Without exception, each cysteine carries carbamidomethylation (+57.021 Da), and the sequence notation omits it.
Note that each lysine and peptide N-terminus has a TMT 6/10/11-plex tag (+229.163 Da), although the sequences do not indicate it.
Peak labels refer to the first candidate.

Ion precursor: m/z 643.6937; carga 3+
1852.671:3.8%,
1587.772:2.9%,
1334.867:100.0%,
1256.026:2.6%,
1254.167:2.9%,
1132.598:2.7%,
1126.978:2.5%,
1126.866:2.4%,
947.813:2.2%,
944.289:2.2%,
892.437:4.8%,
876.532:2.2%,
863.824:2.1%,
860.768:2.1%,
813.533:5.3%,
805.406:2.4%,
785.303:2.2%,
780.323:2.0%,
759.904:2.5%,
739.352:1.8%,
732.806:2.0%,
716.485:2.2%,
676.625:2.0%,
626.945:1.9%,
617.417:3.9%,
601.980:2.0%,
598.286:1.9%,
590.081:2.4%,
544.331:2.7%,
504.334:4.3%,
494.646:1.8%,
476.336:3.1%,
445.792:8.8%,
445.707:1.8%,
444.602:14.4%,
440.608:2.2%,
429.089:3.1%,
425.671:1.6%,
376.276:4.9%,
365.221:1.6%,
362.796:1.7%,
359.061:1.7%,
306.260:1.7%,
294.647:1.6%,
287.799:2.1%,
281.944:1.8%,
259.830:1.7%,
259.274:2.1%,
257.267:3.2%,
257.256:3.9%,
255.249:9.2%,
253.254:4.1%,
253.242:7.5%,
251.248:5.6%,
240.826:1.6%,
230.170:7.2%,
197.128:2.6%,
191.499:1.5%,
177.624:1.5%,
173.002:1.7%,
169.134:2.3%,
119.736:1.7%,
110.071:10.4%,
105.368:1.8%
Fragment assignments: 110.071 (H immonium); 230.170 (tag ion); 376.276 (y1); 504.334 (y2); 544.331 (b3); 598.286 (b9-H2O(2+)); 617.417 (y3); 716.485 (y4); 805.406 (b5); 813.533 (y5); 892.437 (b6)
Best match: VSQCTSSHPVIQK
Match confidence: 0.90
Modifications: only the fixed ones; Molecular formula: C77[13C]8H143N21[15N]2O25S; Calculated mass: 1928.0555 Da; Intensity explained: 17%; Protein match: Coiled-coil-helix-coiled-coil-helix domain containing 5 (A0A3Q2C6B0); Protein's organism: Cyprinodon variegatus; Neutral mass: 1928.059 Da; Residues whose order the peaks leave open: V1-Q3, C4-T5, S7-H8

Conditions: The biological source of the sample is Cyprinodon variegatus. Recorded for this sample: run type: fraction series; material: liver; sex: male; TMT mix: 5 ethinyl estradiol 100 ng/L pools and 5 solvent control (DMSO) pools; time: 7 days exposure. Digestion enzyme: trypsin. Analysis was carried out on LTQ Orbitrap Elite.